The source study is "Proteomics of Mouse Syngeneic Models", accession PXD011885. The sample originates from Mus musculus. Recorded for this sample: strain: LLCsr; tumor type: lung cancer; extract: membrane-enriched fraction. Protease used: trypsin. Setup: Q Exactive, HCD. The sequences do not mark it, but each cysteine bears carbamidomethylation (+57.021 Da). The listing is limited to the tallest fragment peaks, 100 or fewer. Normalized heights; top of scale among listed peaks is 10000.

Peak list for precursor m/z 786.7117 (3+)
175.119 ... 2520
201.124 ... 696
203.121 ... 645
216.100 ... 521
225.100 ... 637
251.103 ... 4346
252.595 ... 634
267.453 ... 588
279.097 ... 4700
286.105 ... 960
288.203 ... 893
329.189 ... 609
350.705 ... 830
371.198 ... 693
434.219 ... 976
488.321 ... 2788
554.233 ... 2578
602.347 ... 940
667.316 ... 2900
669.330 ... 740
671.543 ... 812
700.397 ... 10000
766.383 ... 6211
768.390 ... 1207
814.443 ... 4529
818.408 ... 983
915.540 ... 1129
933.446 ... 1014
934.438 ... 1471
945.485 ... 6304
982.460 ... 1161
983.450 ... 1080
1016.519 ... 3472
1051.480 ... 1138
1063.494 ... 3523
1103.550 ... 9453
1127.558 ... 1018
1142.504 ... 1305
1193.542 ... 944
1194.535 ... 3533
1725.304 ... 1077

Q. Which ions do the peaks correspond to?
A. [(175.12, "y1 +R"), (288.20, "y2 +L"), (488.32, "y4 +TV"), (700.40, "y6 +PD"), (350.71, "y6^2"), (814.44, "y7 +N"), (945.49, "y8 +M"), (1016.52, "y9 +A"), (1103.55, "y10 +S"), (225.10, "b2 +SH"), (554.23, "b5 +SNQ"), (667.32, "b6 +L"), (766.38, "b7 +V"), (434.22, "b8^2 +T"), (982.46, "b9 +D"), (1142.50, "b10 +C"), (201.12, "internal VT")]

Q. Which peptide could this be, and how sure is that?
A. SHSNQLVTDCISAMNPDTVLR 99%